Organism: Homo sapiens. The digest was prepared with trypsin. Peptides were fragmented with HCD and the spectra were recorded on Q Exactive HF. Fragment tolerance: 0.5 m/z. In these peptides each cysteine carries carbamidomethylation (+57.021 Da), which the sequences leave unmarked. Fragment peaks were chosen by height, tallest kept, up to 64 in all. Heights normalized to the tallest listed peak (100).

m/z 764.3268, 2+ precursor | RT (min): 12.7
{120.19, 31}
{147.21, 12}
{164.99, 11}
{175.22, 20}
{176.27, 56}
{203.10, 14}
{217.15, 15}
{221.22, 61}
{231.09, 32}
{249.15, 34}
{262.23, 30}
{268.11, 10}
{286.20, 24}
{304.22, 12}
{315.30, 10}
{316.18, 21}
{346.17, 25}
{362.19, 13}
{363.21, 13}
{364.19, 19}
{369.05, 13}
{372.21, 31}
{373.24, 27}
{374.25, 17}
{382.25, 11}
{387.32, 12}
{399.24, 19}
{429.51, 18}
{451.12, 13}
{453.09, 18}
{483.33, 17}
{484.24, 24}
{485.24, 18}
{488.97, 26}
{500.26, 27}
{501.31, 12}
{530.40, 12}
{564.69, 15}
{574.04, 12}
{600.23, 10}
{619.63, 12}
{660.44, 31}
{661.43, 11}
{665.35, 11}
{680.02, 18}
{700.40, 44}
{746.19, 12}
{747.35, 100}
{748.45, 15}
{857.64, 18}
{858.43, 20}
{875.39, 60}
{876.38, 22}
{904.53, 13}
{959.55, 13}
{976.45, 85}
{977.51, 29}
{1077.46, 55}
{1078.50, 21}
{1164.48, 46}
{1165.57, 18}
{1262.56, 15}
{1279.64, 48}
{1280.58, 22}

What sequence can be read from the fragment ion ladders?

The precursor at m/z 764.3268 with charge 2+ has a neutral mass of 1526.639 Da.

Take water plus a proton (19.018) as the start and read the y series from the C-terminus:
y1 175.22: +156.20 = R
y2 262.23: +87.01 = S
y3 399.24: +137.01 = H
y4 500.26: +101.02 = T
y5 660.44: +160.18 = C(+57.02)
y6 747.35: +86.91 = S
y7 875.39: +128.04 = K/Q
y8 976.45: +101.06 = T
y9 1077.46: +101.01 = T
y10 1164.48: +87.02 = S
y11 1279.64: +115.16 = D
Mass difference, last y ion to MH+: 248.01 = a gap that fits F + T, or M(+15.99) + T (order open)

b ladder, read from the N-terminal end, beginning with a proton (1.007):
b2 249.15: +248.14 = a gap that fits F + T, or M(+15.99) + T (order open)
b3 364.19: +115.04 = D
b4 451.12: +86.93 = S

That gives (248.14 Da)DSTT(K/Q)SCTHSR; these steps do not settle the rest.

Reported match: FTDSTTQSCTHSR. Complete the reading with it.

- FT: calculated 248.116, observed 248.14
Whole peptide: calculated 1526.642 Da, measured 1526.639.

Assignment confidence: very high
Marked peaks:
175.22 → y(1)
221.22 → a(2)
231.09 → b(2)-H2O
249.15 → b(2)
262.23 → y(2)
346.17 → b(3)-H2O
364.19 → b(3)
382.25 → y(3)-NH3
399.24 → y(3)
451.12 → b(4)
483.33 → y(4)-NH3
488.97 → y(8)^2
500.26 → y(4)
501.31 → y(4) isotope
660.44 → y(5)
661.43 → y(5) isotope
747.35 → y(6)
748.45 → y(6) isotope
875.39 → y(7)
876.38 → y(7) isotope
976.45 → y(8)
977.51 → y(8) isotope
1077.46 → y(9)
1078.50 → y(9) isotope
1164.48 → y(10)
1165.57 → y(10) isotope
1262.56 → y(11)-NH3
1279.64 → y(11)
1280.58 → y(11) isotope